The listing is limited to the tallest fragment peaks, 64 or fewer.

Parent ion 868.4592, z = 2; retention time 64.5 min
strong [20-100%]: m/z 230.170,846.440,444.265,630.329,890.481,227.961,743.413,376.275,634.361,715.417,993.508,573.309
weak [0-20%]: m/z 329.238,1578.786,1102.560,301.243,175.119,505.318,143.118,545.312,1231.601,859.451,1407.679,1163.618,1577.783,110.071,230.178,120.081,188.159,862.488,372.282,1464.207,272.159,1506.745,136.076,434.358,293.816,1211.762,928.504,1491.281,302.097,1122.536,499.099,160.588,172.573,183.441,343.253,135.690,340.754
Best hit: [TMT6plex]-VDEGIFPDEEK[TMT6plex] [99%]
Modifications: a TMT 6/10/11-plex tag on the N-terminus and a TMT 6/10/11-plex tag on K11
Elemental formula: C72[13C]8H124N14[15N]2O26
Matched intensity: 73%
Cleavages seen: 9 of 10
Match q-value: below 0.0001
Source protein: LD07294p (Tap42, Q9VJZ5)
Protein positions: 307-317
Protein's organism: Drosophila melanogaster
Precursor neutral mass: 1734.904 Da
Residues the ladder does not order: P7-D8
Fragment assignments: 376.28 -> y1, 505.32 -> y2, 634.36 -> y3, 846.44 -> y5, 993.51 -> y6, 1163.62 -> y8, 1407.68 -> y10, 329.24 -> b1, 444.27 -> b2, 573.31 -> b3, 630.33 -> b4, 743.41 -> b5, 890.48 -> b6, 1102.56 -> b8, 1231.60 -> b9, 301.24 -> a1, 545.31 -> a3, 715.42 -> a5, 862.49 -> a6, 859.45 -> parent-H2O++, 302.10 -> internal DEG, 120.08 -> imm. F, 230.17 -> intact tag

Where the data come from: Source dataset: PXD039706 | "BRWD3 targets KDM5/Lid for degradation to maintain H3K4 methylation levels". Organism of origin: Drosophila melanogaster. Sample conditions: material: embryos; time: 18-24 h after egg laying; extract: anti-HA immunoprecipitation; mixed conditions: BRWD3-HA IP and Oregon-R control IP, 3 replicates each. Protein cleavage by trypsin. MS/MS on Orbitrap Fusion, fragmentation by HCD.